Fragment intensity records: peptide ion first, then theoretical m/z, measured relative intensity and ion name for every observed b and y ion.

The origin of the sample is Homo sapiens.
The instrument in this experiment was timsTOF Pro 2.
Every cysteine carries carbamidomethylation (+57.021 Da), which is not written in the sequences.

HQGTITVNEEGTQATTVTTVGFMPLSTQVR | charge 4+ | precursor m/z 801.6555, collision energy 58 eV
266.125	749	b2+
424.194	830	b4+
503.294	573	y4+
537.278	287	b5+
590.326	683	y5+
638.326	500	b6+
698.329	338	b13++
703.410	455	y6+
733.847	397	b14++
737.394	661	b7+
800.462	808	y7+
851.437	999	b8+
931.503	433	y8+
980.480	742	b9+
985.477	558	b19++
1078.571	617	y9+
1109.522	529	b10+
1135.593	654	y10+
1166.544	287	b11+
1234.661	353	y11+
1267.591	73	b12+
1335.709	426	y12+
1395.650	316	b13+
1436.757	316	y13+

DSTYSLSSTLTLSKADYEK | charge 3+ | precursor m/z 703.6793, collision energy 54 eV
276.155	188	y2+
439.219	608	y3+
554.246	841	y4+
584.316	616	y10++
625.283	924	y5+
753.378	691	y6+
840.410	616	y7+
953.494	999	y8+
1054.542	496	y9+
1167.626	390	y10+
1268.673	203	y11+
1355.705	90	y12+
1442.737	413	y13+

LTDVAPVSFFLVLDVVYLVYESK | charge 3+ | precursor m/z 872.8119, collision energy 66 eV
330.166	577	b3+
363.187	799	y3+
451.237	999	y7++
526.251	888	y4+
625.319	988	y5+
696.393	699	b7+
738.403	932	y6+
901.467	843	y7+

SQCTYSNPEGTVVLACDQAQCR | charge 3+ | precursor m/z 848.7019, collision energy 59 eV
335.150	280	y2+
463.208	535	y3+
469.184	865	y7++
477.176	312	b4+
534.245	445	y4+
640.240	426	b5+
662.304	763	y5+
727.272	439	b6+
777.331	471	y6+
841.315	178	b7+
937.361	853	y7+
938.367	331	b8+
1008.399	757	y8+
1121.483	445	y9+
1124.431	999	b10+
1220.551	681	y10+
1319.620	299	y11+
1420.667	305	y12+
1423.616	293	b13+
1477.689	185	y13+
1817.827	445	y16+

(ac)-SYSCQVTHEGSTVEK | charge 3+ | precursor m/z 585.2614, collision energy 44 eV
276.155	448	y2+
375.224	755	y3+
380.145	263	b3+
476.271	848	y4+
494.241	278	y9++
540.176	200	b4+
543.775	502	y10++
563.304	341	y5+
596.240	263	b10++
620.325	892	y6+
687.820	356	y12++
690.280	307	b12++
731.336	244	y13++
749.368	419	y7+
804.336	414	b14++
886.427	999	y8+
987.474	244	y9+
1005.409	185	b8+
1086.543	458	y10+
1214.601	127	y11+

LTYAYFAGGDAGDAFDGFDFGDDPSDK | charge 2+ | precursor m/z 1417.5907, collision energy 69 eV
446.225	534	y4+
449.239	406	b4+
561.251	663	y5+
612.303	722	b5+
733.300	761	y7+
759.371	356	b6+
830.408	880	b7+
880.368	623	y8+
887.430	761	b8+
944.451	643	b9+
995.395	732	y9+
1059.478	89	b10+
1130.515	752	b11+
1142.464	109	y10+
1187.537	504	b12+
1199.485	999	y11+
1302.564	445	b13+
1314.512	356	y12+
1373.601	594	b14+
1461.580	752	y13+
1520.669	514	b15+
1532.618	425	y14+
1635.696	89	b16+
1647.645	623	y15+
1704.666	495	y16+
1775.703	99	y17+
1839.786	326	b18+
1890.730	89	y18+
1947.751	495	y19+
1954.813	99	b19+

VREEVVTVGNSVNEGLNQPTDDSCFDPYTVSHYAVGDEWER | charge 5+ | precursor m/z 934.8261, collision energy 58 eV
514.262	597	b4+
613.330	323	b5+
674.799	652	y11++
712.399	165	b6+
724.334	378	y12++
734.310	213	y5+
791.332	122	y6+
813.446	536	b7+
856.389	299	y14++
890.400	268	y7+
904.916	999	y15++
912.515	366	b8+
961.437	451	y8+
962.429	360	y16++
962.990	487	b18++
969.536	731	b9+
1035.963	341	y17++
1124.501	305	y9+
1217.008	311	y20++
1261.560	122	y10+
1274.521	329	y21++
1348.592	335	y11+
1383.723	378	b13+
1431.646	244	b26++
1447.660	183	y12+
1808.824	366	y15+
1923.851	55	y16+

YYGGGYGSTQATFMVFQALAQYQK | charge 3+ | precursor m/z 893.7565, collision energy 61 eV
327.134	268	b2+
384.155	288	b3+
438.235	608	y3+
441.177	546	b4+
498.198	448	b5+
566.293	551	y4+
637.330	958	y5+
661.262	237	b6+
718.283	540	b7+
750.414	999	y6+
805.315	412	b8+
821.452	829	y7+
906.363	386	b9+
949.510	386	y8+
1034.421	258	b10+
1096.579	628	y9+
1105.458	350	b11+
1195.647	335	y10+
1206.506	46	b12+
1326.688	258	y11+
1353.575	258	b13+
1473.756	237	y12+
1484.615	366	b14+
1583.683	93	b15+

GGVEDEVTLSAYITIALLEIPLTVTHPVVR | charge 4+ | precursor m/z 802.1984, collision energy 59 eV
304.187	281	y5++
343.161	63	b4+
454.769	506	y8++
470.309	500	y4+
686.299	520	b7+
708.415	394	y6+
787.347	500	b8+
807.484	380	y7+
900.431	345	b9+
908.531	598	y8+
1021.615	274	y9+
1058.500	471	b11+
1074.643	478	y19++
1118.668	999	y10+
1231.752	197	y11+
1360.795	281	y12+
1473.879	260	y13+
1548.779	63	b15+
1586.963	211	y14+

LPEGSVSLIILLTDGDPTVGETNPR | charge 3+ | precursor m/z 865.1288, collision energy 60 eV
386.215	586	y3+
487.262	336	y4+
616.305	432	y5+
670.341	308	b7+
673.326	999	y6+
772.395	375	y7+
783.425	720	b8+
873.442	577	y8+
896.509	730	b9+
970.495	423	y9+
1009.593	480	b10+
1085.522	605	y10+
1127.600	557	y22++
1142.544	538	y11+
1240.648	663	y24++
1257.571	375	y12+
1358.618	336	y13+
1471.702	884	y14+
1697.870	577	y16+

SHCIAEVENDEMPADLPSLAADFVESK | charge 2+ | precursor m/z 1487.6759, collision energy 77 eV
234.145	266	y2+
363.187	607	y3+
385.129	531	b3+
498.213	569	b4+
569.250	563	b5+
609.324	797	y5+
698.293	386	b6+
724.351	993	y6+
795.388	531	y7+
797.361	360	b7+
866.425	557	y8+
926.404	341	b8+
979.509	803	y9+
1040.447	322	b9+
1066.542	209	y10+
1155.474	752	b10+
1163.594	443	y11+
1276.678	999	y12+
1284.516	259	b11+
1391.705	221	y13+
1415.557	474	b12+
1462.742	468	y14+
1559.795	329	y15+
1583.646	576	b14+
1690.836	449	y16+
1698.673	63	b15+
1811.757	291	b16+
1819.878	76	y17+
1908.810	310	b17+
1934.905	379	y18+

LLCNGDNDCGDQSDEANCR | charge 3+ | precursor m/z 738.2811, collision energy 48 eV
387.206	585	b3+
449.193	718	y3+
520.230	468	y4+
558.270	406	b5+
649.272	476	y5+
656.238	523	y11++
764.299	507	y6+
851.331	999	y7+
902.367	476	b8+
979.390	382	y8+
1062.398	492	b9+
1094.417	273	y9+
1119.419	507	b10+
1151.438	258	y10+
1234.446	460	b11+
1311.469	304	y11+
1449.537	398	b13+

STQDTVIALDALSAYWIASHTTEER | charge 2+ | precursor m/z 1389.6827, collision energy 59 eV
632.289	655	b6+
635.299	817	y5+
745.373	473	b7+
772.358	763	y6+
816.410	569	b8+
859.390	440	y7+
929.494	462	b9+
930.428	999	y8+
1043.512	784	y9+
1044.521	774	b10+
1115.558	451	b11+
1228.642	569	b12+
1229.591	601	y10+
1315.674	311	b13+
1386.711	634	b14+
1392.654	881	y11+
1463.691	634	y12+
1550.723	537	y13+
1663.807	311	y14+
1734.845	623	y15+
1735.854	516	b16+
1849.871	462	y16+
1962.956	236	y17+

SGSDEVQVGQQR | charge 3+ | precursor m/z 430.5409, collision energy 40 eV
347.120	410	b4+
431.236	725	y3+
488.258	342	y4+
587.326	342	y5+
715.385	999	y6+